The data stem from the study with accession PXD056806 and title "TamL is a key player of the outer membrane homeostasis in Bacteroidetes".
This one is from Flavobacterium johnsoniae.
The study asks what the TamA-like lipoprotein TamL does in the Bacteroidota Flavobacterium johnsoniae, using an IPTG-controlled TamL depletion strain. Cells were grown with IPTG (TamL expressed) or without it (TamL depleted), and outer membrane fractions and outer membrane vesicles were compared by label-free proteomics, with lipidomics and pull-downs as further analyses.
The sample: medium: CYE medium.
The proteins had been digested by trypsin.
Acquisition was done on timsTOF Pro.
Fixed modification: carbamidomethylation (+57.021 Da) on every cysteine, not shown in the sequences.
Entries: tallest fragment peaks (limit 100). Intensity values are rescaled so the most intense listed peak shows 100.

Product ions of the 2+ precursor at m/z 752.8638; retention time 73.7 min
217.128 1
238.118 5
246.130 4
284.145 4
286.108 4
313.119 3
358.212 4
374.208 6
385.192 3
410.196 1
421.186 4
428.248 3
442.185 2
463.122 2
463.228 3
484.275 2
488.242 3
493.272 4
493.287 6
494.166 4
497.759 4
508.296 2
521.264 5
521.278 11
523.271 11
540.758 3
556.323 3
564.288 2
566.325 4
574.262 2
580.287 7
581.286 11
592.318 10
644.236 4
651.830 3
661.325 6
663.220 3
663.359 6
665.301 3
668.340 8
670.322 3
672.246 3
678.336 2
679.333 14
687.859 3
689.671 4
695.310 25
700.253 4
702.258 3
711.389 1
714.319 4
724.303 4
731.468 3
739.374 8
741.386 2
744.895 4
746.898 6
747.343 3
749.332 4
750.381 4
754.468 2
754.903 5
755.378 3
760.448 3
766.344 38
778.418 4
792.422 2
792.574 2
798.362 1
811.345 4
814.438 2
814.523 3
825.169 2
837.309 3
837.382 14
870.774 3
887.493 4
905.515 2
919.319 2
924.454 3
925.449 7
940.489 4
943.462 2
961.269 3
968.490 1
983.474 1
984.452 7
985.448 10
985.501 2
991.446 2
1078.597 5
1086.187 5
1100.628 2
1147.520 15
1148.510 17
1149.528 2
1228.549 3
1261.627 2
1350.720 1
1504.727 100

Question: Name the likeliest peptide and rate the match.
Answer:
  FPIYFAAN[Deamidated]GSNFR (prob. 99%)

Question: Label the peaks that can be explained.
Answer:
1504.73 → prec
766.34 → y7
695.31 → y6
1147.52 → y10
679.33 → y12(2+)
837.38 → y8
521.28 → b4
523.27 → y4
739.37 → b6
668.34 → b5
984.45 → y9
580.29 → y5
925.45 → b8
374.21 → internal PIY
358.21 → b3
749.33 → y7-NH3
670.32 → y12-H2O(2+)
574.26 → y10(2+)
792.42 → b7-H2O
711.39 → a6
410.20 → y8-H2O(2+)

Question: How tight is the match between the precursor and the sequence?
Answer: We calculate m/z 752.8646, so the error is -1.1 ppm.

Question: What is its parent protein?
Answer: RagB/SusD domain protein (Fjoh_4672, A5FAV5), residues 298 to 310.

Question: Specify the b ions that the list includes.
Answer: b3, b4, b5, b6 and b8.